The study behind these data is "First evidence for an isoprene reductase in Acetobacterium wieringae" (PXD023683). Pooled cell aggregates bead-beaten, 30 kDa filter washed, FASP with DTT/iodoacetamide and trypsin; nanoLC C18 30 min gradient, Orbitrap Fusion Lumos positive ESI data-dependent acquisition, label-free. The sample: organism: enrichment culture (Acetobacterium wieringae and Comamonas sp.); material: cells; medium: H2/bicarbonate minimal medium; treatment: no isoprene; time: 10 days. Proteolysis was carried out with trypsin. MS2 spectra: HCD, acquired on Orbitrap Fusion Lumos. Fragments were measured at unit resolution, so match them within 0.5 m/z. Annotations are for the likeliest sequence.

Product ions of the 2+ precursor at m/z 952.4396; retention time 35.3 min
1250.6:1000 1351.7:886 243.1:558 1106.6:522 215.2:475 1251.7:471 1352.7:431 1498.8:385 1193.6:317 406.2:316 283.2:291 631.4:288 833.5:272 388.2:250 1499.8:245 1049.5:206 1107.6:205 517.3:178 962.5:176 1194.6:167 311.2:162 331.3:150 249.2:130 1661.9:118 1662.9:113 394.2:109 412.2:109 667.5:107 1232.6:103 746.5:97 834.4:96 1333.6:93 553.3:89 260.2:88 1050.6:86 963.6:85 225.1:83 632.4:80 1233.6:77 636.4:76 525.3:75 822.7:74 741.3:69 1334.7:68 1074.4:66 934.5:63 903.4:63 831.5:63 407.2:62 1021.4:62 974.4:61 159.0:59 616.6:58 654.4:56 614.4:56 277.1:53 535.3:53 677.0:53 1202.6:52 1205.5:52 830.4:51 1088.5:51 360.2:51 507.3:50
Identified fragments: 260.2 (y2 +IK) | 331.3 (y3 +A) | 517.3 (y4 +W) | 631.4 (y5 +N) | 746.5 (y6 +D) | 833.5 (y7 +S) | 962.5 (y8 +E) | 1049.5 (y9 +S) | 1106.6 (y10 +G) | 1193.6 (y11 +S) | 1250.6 (y12 +G) | 1351.7 (y13 +T) | 1498.8 (y14 +F) | 1661.9 (y15 +Y) | 831.5 (y15++) | 243.1 (b2 +EI) | 406.2 (b3 +Y) | 553.3 (b4 +F) | 654.4 (b5 +T) | 614.4 (y5-NH3) | 1088.5 (y10-H2O) | 1232.6 (y12-H2O) | 1333.6 (y13-H2O) | 667.5 (y13-H2O++) | 225.1 (b2-H2O) | 388.2 (b3-H2O) | 535.3 (b4-H2O) | 636.4 (b5-H2O) | 215.2 (a2) | 159.0 (Imm-W) | 407.2 (b3 M+1) | 632.4 (y5 M+1) | 834.4 (y7 M+1) | 963.6 (y8 M+1) | 1050.6 (y9 M+1) | 1107.6 (y10 M+1) | 1194.6 (y11 M+1) | 1251.7 (y12 M+1) | 1352.7 (y13 M+1) | 1499.8 (y14 M+1) | 1662.9 (y15 M+1)
Peptide call: EIYFTGSGSESDNWAIK
P(correct): 0.99
Formula: C85H122N20O30
Calculated monoisotopic mass: 1902.8636 Da
Bonds covered: 14 of 16
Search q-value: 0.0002
Precursor neutral mass: 1902.865 Da
Residues the ladder does not order: E1-I2, I16-K17